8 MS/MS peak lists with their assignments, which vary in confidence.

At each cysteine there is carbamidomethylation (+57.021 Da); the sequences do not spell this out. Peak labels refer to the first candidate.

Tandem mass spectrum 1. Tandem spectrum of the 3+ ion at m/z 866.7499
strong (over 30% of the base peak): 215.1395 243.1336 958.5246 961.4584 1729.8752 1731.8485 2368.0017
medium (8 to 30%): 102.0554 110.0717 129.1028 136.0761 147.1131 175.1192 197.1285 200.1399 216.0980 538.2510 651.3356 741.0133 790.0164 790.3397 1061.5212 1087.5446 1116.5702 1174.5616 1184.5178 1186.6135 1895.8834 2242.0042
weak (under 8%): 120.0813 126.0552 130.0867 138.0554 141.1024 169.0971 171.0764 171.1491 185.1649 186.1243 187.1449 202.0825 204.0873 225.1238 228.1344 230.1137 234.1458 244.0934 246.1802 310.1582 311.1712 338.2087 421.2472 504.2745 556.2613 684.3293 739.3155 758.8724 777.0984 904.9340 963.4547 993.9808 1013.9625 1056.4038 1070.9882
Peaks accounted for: 147.1131 is y1, 246.1802 is y2, 504.2745 is y4, 958.5246 is y9, 1087.5446 is y10, 1186.6135 is y11, 758.8724 is y14²⁺, 904.9340 is y16²⁺, 1895.8834 is y17, 1013.9625 is y18²⁺, 1070.9882 is y19²⁺, 2242.0042 is y20, 243.1336 is b2, 129.1028 is y1-H2O, 130.0867 is y1-NH3, 225.1238 is b2-H2O, 338.2087 is b3-H2O, 684.3293 is b6-H2O, 102.0554 is a1, 215.1395 is a2, 230.1137 is internal ASA, 136.0761 is imm(Y)
Call: ELITNMSYESNEVEPASAKEEVK isolated at M+1 (very high, 99%)
Share of listed intensity explained: 40% | Backbone bonds with an ion: 13 of 22 | Protein: Vesicle transport v-SNARE N-terminal domain-containing protein (Tb08.28L1.630, Q57YW6) | Residues: 65-87 | Neutral mass: 2597.228 Da (M+1 peak)

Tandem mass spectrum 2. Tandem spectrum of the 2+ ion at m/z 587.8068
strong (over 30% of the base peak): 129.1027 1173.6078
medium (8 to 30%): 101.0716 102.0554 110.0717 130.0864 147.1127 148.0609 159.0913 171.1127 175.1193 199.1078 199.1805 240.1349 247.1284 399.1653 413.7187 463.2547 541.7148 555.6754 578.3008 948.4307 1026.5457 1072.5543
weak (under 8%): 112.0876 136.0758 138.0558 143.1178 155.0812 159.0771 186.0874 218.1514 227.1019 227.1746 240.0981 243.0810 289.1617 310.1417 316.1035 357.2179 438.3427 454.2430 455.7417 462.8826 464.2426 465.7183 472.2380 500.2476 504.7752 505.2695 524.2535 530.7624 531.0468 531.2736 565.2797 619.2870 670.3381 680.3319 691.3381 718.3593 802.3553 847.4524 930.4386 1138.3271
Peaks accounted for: 148.0609 is y1, 247.1284 is y2, 619.2870 is y5, 718.3593 is y6, 1072.5543 is y9, 199.1078 is b2, 670.3381 is b6, 464.2426 is b8²⁺, 1026.5457 is b9, 357.2179 is y3-H2O, 310.1417 is b3-H2O, 504.7752 is b9-H2O²⁺, 505.2695 is b9-NH3²⁺, 171.1127 is a2, 578.3008 is precursor-H2O²⁺, 472.2380 is internal EKVD, 102.0554 is imm(E)
Call: TPEKVDEKVE isolated at M+1 (very high, 99%)
Share of listed intensity explained: 24% | Backbone bonds with an ion: 7 of 9 | Protein: Uncharacterized protein (Tb10.389.1780, Q389E1) | Residues: 122-131 | Neutral mass: 1173.599 Da (M+1 peak)

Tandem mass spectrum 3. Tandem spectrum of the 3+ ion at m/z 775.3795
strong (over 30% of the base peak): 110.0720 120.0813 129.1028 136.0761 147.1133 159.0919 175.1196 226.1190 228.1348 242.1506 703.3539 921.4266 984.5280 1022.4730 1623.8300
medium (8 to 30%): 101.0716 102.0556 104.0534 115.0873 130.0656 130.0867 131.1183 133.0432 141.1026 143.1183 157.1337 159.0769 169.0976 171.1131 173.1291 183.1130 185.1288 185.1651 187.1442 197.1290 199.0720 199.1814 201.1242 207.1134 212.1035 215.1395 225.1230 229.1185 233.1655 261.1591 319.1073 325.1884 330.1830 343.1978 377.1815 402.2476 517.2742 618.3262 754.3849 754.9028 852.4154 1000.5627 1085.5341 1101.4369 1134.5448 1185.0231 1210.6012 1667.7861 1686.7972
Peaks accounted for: 175.1196 is y1, 402.2476 is y3, 517.2742 is y4, 703.3539 is y5, 921.4266 is y7, 1022.4730 is y8, 242.1506 is b2, 343.1978 is b3, 618.3262 is b5, 1686.7972 is y14-H2O, 225.1230 is b2-NH3, 325.1884 is b3-H2O, 377.1815 is internal QTF, 101.0716 is imm(Q), 104.0534 is imm(M), 120.0813 is imm(F), 159.0919 is imm(W)
Call: LQTFQPQLN(+0.98)TQTSMWDQVR isolated at M+2 (low, 40%); alternatively LQTFQPQLNTQTSMWDQVR isolated at M+3 (very low, 20%); alternatively LQTFQPQ(+0.98)LNTQTSMWDQVR isolated at M+2 (very low, 10%); alternatively LQTFQ(+0.98)PQLNTQTSMWDQVR isolated at M+2 (very low, 10%)
Protein: TerD domain-containing protein (Tb04.3M17.350, Q584K5) | Residues: 633-651 | Neutral mass: 2323.117 Da (M+2 peak)

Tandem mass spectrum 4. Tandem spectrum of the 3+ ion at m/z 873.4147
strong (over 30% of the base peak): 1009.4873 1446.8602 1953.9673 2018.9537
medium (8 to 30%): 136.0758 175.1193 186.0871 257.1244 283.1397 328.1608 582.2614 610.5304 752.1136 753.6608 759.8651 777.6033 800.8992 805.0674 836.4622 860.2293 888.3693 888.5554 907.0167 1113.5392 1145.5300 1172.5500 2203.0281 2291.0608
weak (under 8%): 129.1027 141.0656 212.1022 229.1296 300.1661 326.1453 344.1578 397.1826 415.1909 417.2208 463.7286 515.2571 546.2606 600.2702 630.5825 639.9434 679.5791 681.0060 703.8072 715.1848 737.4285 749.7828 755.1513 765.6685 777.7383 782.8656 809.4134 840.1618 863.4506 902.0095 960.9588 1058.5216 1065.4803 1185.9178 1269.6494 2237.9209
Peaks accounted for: 175.1193 is y1, 417.2208 is y4, 546.2606 is y5, 1058.5216 is y10, 1172.5500 is y12, 960.9588 is y20²⁺, 1009.4873 is y21²⁺, 2203.0281 is y23, 1145.5300 is y24²⁺, 186.0871 is b3, 257.1244 is b4, 328.1608 is b5, 415.1909 is b6, 600.2702 is b8, 1953.9673 is y21-CH4SO, 1113.5392 is y24-CH4SO²⁺, 397.1826 is b6-H2O, 582.2614 is b8-H2O, 229.1296 is a4, 300.1661 is a5, 212.1022 is internal GGP, 283.1397 is internal GQP, 344.1578 is internal ASGQ
Call: GGAAASGQPGVM(+15.99)SASSLGGPASEKEGQGR isolated at M+1 (high, 90%)
Share of listed intensity explained: 42% | Backbone bonds with an ion: 11 of 28 | Protein: Uncharacterized protein (Tb09.160.1310, Q38FQ5) | Residues: 518-546 | Neutral mass: 2617.222 Da (M+1 peak)

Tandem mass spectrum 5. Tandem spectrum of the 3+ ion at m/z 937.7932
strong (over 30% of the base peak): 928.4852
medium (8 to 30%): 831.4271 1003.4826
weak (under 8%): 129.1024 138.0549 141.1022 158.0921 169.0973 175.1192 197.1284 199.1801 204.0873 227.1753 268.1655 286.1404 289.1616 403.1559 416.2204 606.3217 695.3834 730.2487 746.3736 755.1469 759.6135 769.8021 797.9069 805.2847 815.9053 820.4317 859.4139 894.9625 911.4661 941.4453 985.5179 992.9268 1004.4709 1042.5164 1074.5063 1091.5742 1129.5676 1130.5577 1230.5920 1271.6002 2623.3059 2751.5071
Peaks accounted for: 175.1192 is y1, 606.3217 is y6, 831.4271 is y8, 416.2204 is y8²⁺, 928.4852 is y9, 1129.5676 is y11, 169.0973 is b2, 268.1655 is b3, 695.3834 is b7, 158.0921 is y1-NH3, 911.4661 is y9-NH3, 141.1022 is a2, 197.1284 is internal PV
Call: APVSSPRPGLEPDGSMTSNPPQGTTATR isolated at M+3 (high, 85%)
Share of listed intensity explained: 59% | Backbone bonds with an ion: 8 of 27 | Protein: Flagellar Member 4 (Tb08.6H23.220, Q57U50) | Residues: 1369-1396 | Neutral mass: 2810.358 Da (M+3 peak)

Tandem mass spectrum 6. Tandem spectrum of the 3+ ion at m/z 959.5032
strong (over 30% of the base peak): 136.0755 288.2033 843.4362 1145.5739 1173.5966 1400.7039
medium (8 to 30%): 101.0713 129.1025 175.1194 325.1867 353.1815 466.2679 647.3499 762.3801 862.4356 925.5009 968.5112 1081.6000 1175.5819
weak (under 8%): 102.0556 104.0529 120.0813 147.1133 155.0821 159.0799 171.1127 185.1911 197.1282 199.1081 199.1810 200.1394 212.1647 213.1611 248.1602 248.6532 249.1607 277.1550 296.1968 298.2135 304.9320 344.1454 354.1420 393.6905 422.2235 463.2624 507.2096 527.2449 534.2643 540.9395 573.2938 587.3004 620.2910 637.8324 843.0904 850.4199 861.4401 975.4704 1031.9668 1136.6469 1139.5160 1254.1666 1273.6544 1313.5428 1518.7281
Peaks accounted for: 175.1194 is y1, 288.2033 is y2, 534.2643 is y4, 647.3499 is y5, 762.3801 is y6, 861.4401 is y7, 1173.5966 is y10, 587.3004 is y10²⁺, 968.5112 is b9, 1081.6000 is b10, 843.4362 is y7-H2O, 422.2235 is y7-H2O²⁺, 171.1127 is internal PT-CO, 197.1282 is internal PV, 199.1081 is internal PT, 249.1607 is internal IY-CO, 277.1550 is internal IY, 296.1968 is internal PVV, 344.1454 is internal LDD, 507.2096 is internal YLDD, 527.2449 is internal PTNVD, 102.0556 is imm(E), 104.0529 is imm(M), 136.0755 is imm(Y), 862.4356 is y7+i
Call: LKEMGNPVVIYLDDLPTNVDIMDLR isolated at M+3 (high, 90%)
Share of listed intensity explained: 53% | Backbone bonds with an ion: 9 of 24 | Protein: Fatty acyl CoA synthetase, putative (Tb10.70.4200, Q38BS1) | Residues: 214-238 | Neutral mass: 2875.488 Da (M+3 peak)

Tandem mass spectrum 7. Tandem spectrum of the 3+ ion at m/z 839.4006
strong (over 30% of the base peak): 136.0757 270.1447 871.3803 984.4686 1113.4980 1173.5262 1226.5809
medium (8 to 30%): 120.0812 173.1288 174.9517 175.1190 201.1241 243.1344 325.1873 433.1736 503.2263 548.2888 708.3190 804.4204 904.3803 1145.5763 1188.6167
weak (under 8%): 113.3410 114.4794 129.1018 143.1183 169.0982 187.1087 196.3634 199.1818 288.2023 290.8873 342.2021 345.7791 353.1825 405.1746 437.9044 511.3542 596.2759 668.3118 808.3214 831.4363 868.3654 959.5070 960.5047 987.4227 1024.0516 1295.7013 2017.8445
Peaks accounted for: 175.1190 is y1, 288.2023 is y2, 548.2888 is y4, 708.3190 is y5, 871.3803 is y6, 984.4686 is y7, 1113.4980 is y8, 1226.5809 is y9, 904.3803 is b8, 503.2263 is b9²⁺, 596.2759 is b11²⁺, 987.4227 is b9-H2O, 1173.5262 is b11-H2O, 169.0982 is internal VS-H2O, 173.1288 is internal TV-CO, 187.1087 is internal VS, 201.1241 is internal TV, 243.1344 is internal LE, 342.2021 is internal VLE, 136.0757 is imm(Y)
Call: KDTDES(+27.99)TVTVSVLEIYCEMIR (very low, 25%); alternatively KDTDEST(+27.99)VTVSVLEIYCEMIR (very low, 20%); alternatively KDT(+27.99)DESTVTVSVLEIYCEMIR (very low, 20%); alternatively (+27.99)-KDTDESTVTVSVLEIYCEMIR (very low, 10%)
Protein: Kinesin-like protein (Tb10.61.1750, Q388B7) | Residues: 605-625 | Neutral mass: 2515.180 Da

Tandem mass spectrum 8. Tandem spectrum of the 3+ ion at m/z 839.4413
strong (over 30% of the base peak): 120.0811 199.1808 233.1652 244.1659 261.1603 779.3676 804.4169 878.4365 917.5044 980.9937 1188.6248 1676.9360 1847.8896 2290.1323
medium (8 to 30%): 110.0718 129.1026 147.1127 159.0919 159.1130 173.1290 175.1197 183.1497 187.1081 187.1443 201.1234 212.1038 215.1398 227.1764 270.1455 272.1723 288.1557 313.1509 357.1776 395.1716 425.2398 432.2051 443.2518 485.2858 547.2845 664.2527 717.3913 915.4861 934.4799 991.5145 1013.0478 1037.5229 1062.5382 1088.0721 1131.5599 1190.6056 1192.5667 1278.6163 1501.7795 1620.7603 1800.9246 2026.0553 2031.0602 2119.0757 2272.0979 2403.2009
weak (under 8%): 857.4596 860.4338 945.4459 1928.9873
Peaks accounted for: 175.1197 is y1, 272.1723 is y2, 485.2858 is y4, 1620.7603 is y14, 1847.8896 is y16, 980.9937 is y17²⁺, 1037.5229 is y18²⁺, 1088.0721 is y19²⁺, 2290.1323 is y20, 2403.2009 is y21, 227.1764 is b2, 443.2518 is b4, 2272.0979 is y20-H2O, 425.2398 is b4-H2O, 857.4596 is b15-NH3²⁺, 199.1808 is a2, 270.1455 is internal LSS-H2O, 288.1557 is internal LSS, 120.0811 is imm(F)
Call: IIDTLINLSSFRDELGEN(+0.98)NVPR (moderate, 75%); alternatively IIDTLIN(+0.98)LSSFRDELGENNVPR (very low, 5%)
Neutral mass: 2515.302 Da

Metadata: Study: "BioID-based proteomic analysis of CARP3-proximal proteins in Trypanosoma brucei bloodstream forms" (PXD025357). The origin of the sample is Trypanosoma brucei. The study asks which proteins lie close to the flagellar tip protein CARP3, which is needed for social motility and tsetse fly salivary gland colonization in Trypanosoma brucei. Proteolysis was carried out with trypsin. Measurements were performed with Q Exactive as the instrument. Note that fragments of known charge are reported as if singly charged.